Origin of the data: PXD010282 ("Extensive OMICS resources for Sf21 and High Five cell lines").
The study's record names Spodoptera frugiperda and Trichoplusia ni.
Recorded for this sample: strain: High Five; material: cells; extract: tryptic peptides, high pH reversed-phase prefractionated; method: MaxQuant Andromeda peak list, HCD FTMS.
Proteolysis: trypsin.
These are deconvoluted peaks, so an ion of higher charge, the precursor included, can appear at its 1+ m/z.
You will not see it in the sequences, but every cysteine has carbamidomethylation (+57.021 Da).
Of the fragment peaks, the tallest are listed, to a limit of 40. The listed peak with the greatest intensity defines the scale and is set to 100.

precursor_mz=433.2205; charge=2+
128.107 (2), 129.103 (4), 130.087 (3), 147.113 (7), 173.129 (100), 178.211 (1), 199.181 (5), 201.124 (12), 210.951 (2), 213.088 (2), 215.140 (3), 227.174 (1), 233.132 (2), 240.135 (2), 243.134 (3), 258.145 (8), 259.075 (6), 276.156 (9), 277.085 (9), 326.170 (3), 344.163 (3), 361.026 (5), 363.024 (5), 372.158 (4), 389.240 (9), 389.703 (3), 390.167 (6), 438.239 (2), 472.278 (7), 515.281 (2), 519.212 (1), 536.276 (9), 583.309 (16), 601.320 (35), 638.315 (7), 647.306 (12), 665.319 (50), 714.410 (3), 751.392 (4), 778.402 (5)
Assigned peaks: 173.129 -> a(2), 665.319 -> y(5), 601.320 -> y(5)-CH4SO, 647.306 -> y(5)-H2O, 201.124 -> b(2), 389.240 -> y(3), 277.085 -> EM[Oxidation] internal, 276.156 -> y(2), 536.276 -> y(4), 258.145 -> y(2)-H2O, 147.113 -> y(1), 472.278 -> y(4)-CH4SO, 259.075 -> EM[Oxidation]-H2O internal, 390.167 -> LEM[Oxidation] internal, 778.402 -> y(6), 372.158 -> LEM[Oxidation]-H2O internal, 129.103 -> y(1)-H2O, 130.087 -> y(1)-NH3, 215.140 -> LE-CO internal, 389.703 -> y(6)²⁺, 243.134 -> LE internal, 519.212 -> EM[Oxidation]IE internal
Possible identities: {"SLEM[Oxidation]IEK": "99%"}
Formula: C36H64N8O14S | Mass error: +0.2 ppm | Share of listed intensity explained: 83% | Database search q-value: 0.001 | Precursor neutral mass: 864.426 Da